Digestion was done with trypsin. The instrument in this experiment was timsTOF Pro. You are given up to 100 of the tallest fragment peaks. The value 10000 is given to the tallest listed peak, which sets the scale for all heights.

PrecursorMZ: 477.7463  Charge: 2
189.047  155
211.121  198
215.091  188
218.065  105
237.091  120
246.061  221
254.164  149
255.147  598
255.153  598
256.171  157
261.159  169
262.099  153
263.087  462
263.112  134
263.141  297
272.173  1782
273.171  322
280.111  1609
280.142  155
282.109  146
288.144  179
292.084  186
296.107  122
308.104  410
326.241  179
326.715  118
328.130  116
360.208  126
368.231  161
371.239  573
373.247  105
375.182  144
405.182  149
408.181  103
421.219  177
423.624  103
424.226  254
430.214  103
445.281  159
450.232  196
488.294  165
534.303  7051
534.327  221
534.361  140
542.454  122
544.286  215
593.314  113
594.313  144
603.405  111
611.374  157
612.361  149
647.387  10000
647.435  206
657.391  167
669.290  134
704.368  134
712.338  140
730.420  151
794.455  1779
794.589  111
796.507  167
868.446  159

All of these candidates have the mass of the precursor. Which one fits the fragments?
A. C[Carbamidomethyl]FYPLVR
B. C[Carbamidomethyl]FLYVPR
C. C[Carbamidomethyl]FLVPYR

Choose B, C[Carbamidomethyl]FLYVPR. Per candidate, the matched b and y ions number 3 for A, 6 for B and 4 for C.

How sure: 0.99
Ion assignments: 255.147 -> y2-NH3; 261.159 -> int(FL); 272.173 -> y2; 280.111 -> a2; 308.104 -> b2; 371.239 -> y3; 424.226 -> int(FLY); 534.303 -> y4; 647.387 -> y5; 794.455 -> y6